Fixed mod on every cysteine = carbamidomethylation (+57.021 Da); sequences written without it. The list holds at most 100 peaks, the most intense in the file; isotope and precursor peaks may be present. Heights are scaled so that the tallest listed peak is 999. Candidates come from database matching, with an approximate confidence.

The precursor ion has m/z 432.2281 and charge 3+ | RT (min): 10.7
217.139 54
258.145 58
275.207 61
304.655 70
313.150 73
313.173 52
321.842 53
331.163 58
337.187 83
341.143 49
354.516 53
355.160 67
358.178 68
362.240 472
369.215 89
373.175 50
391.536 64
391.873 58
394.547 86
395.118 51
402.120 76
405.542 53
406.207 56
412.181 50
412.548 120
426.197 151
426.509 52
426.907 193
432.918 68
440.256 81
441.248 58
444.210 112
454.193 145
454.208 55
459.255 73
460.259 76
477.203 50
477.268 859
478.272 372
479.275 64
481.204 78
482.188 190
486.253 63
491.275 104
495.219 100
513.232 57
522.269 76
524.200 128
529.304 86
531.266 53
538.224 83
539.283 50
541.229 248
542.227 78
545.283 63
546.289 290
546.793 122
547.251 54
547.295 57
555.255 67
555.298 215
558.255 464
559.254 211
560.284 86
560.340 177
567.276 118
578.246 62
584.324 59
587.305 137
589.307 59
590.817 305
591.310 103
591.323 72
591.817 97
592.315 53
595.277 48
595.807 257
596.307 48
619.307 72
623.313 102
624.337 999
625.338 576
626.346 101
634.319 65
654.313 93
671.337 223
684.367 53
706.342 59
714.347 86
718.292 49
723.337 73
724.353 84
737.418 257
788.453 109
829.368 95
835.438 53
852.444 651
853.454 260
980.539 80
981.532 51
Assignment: NAEKDIFDSKK
Certainty: very strong
Could also be: n/a
Mods: none; Formula: C56H91N15O20; Mass error: +4.6 ppm; Explained intensity: 59%; Backbone bonds with an ion: 9 of 10; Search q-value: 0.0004; Precursor neutral mass: 1293.662 Da
Labelled peaks: 258.145 = int EK, 275.207 = y2, 313.150 = int DSK-H2O, 331.163 = int DSK, 355.160 = int EKD-H2O, 362.240 = y3, 369.215 = y6²⁺, 373.175 = int EKD, 426.197 = b4-NH3, 444.210 = int AEKD, 459.255 = y4-H2O, 477.268 = y4, 478.272 = y4 isotope, 479.275 = y4 2nd isotope, 486.253 = int EKDI, 541.229 = b5-NH3, 546.289 = y9-H2O²⁺, 546.793 = y9-H2O²⁺ isotope, 547.295 = y9-H2O²⁺ 2nd isotope, 555.298 = y9²⁺, 558.255 = b5, 559.254 = b5 isotope, 590.817 = y10²⁺, 591.323 = y10²⁺ isotope, 624.337 = y5, 625.338 = y5 isotope, 626.346 = y5 2nd isotope, 654.313 = b6-NH3, 671.337 = b6, 737.418 = y6, 852.444 = y7, 853.454 = y7 isotope, 980.539 = y8

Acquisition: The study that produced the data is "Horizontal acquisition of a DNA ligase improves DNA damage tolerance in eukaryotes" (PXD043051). Sample organism: Adineta vaga. Recorded for this sample: material: whole animal soluble protein extract. The peptides come from proteins digested with trypsin. Instrument for these spectra: timsTOF Pro.